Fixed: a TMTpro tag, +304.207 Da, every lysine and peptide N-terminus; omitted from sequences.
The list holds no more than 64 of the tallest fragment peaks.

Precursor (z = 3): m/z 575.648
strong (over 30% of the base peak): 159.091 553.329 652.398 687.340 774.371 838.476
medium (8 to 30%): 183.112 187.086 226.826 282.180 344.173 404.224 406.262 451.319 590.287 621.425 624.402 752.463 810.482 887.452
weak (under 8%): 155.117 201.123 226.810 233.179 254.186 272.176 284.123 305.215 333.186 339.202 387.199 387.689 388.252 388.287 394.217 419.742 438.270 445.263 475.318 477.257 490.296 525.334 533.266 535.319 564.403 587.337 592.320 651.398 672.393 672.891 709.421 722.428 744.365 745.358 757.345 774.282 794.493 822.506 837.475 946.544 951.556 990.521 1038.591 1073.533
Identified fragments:
y3	333.19
y4	404.22
y5	533.27
y6	590.29
y7	687.34
y7++	344.17
y8	774.37
y8++	387.69
y9	887.45
y10	1073.53
b1	406.26
b2	553.33
b3	652.40
b4	838.48
b5	951.56
b6	1038.59
y4-NH3	387.20
y8-NH3	757.35
b2-H2O	535.32
a2	525.33
a3	624.40
a4	810.48
int IS-H2O	183.11
int IS	201.12
int PGE	284.12
immonium W	159.09
whole tag	305.22
Putative peptide: TFVWISPGEAGTR [high, 99%]
Molecular formula: C73[13C]7H122N18[15N]2O22; Calculated mass: 1723.9218 Da; Matched intensity: 73%; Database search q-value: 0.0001; Source protein: Calcineurin-like phosphoesterase domain-containing protein (Bd0054, Q6MRM2); Residues whose order the peaks leave open: G11-R13

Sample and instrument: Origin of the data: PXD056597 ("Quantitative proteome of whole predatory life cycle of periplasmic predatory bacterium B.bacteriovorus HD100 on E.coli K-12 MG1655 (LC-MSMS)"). The sample originates from Bdellovibrio bacteriovorus HD100. Sample conditions: strain: HD100 and K-12 MG1655; material: cell pellet; genotype: wild type; medium: Ca/HEPES buffer. Proteolysis: trypsin. Acquisition instrument: Orbitrap Fusion Lumos.